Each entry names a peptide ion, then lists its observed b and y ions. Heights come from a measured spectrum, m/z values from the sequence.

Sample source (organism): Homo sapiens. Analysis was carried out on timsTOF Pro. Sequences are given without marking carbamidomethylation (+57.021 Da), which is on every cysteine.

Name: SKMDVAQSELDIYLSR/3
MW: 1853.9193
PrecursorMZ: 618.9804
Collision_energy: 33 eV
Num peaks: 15
262.151 86 y2
347.175 44 b3
375.235 100 y3
462.202 86 b4
538.298 99 y4
545.266 68 b10^2
561.270 83 b5
651.382 53 y5
760.366 59 b7
766.409 75 y6
847.398 62 b8
879.493 59 y7
976.440 49 b9
1095.568 33 y9
1204.551 31 b11

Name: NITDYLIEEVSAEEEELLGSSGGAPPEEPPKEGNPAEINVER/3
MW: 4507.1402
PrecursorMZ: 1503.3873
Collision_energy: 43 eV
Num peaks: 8
517.273 9 y4
630.357 68 y5
833.440 100 b7
1001.497 68 y18^2
1041.532 74 y9
1209.580 38 y24^2
1227.596 39 y11
1641.283 63 b31^2

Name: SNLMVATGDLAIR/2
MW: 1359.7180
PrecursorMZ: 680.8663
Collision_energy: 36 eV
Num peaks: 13
288.203 85 y2
315.166 100 b3
359.240 69 y3
446.207 79 b4
472.324 51 y4
545.275 68 b5
616.312 68 b6
644.373 89 y6
745.420 43 y7
816.457 73 y8
915.526 45 y9
1046.566 88 y10
1159.650 87 y11